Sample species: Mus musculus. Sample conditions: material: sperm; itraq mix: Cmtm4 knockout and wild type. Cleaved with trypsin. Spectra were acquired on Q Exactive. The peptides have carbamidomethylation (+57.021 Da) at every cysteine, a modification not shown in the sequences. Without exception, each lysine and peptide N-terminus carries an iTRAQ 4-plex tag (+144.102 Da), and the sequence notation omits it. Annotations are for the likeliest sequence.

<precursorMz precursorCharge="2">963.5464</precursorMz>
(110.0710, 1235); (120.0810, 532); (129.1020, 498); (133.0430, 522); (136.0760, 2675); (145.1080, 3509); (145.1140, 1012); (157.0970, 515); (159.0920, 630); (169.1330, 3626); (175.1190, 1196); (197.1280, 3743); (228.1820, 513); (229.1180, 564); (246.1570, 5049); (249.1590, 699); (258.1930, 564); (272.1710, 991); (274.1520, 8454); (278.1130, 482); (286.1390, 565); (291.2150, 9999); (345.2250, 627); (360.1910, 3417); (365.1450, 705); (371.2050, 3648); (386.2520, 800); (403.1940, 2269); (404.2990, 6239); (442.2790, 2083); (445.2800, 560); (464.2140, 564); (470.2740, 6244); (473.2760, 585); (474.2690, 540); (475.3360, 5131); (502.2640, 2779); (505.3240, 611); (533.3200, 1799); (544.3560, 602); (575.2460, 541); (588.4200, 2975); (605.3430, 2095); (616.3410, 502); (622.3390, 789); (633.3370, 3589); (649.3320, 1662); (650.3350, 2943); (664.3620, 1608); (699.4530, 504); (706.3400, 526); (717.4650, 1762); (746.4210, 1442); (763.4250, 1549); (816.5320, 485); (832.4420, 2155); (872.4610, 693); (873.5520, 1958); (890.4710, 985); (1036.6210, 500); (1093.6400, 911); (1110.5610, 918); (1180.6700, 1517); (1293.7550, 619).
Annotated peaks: 129.10 GV-CO internal | 136.08 imm. Y | 145.11 intact tag | 157.10 GV internal | 169.13 PV-CO internal | 197.13 PV internal | 229.12 VE internal | 246.16 a1 | 274.15 b1 | 278.11 GYG internal | 286.14 GVE internal | 291.22 y1 | 360.19 PVY internal | 365.15 SGYG internal | 371.21 b2 | 404.30 y2 | 442.28 a3 | 470.27 b3 | 473.28 PVYL internal | 475.34 y3 | 588.42 y4 | 605.34 a4 | 633.34 b4 | 699.45 y5-H2O | 717.47 y5 | 746.42 b5 | 816.53 y6 | 872.46 b7-H2O | 873.55 y7 | 890.47 b7 | 1036.62 y8 | 1093.64 y9 | 1110.56 b9 | 1180.67 y10 | 1293.76 y11
ID: EPVYLSGYGVELAIK
How sure: 0.99
Other candidates: none in contention
Molecular formula: C85[13C]6H144N18[15N]2O25 | Theoretical neutral mass: 1925.0754 Da | Mass error: +1.5 ppm | Explained intensity: 74% | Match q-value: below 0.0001 | Protein: UDP-glucose:glycoprotein glucosyltransferase 1 (Uggt1, Q6P5E4) | Residues: 237-251 | Species: Mus musculus | Precursor neutral mass: 1925.078 Da | Order taken from the database: none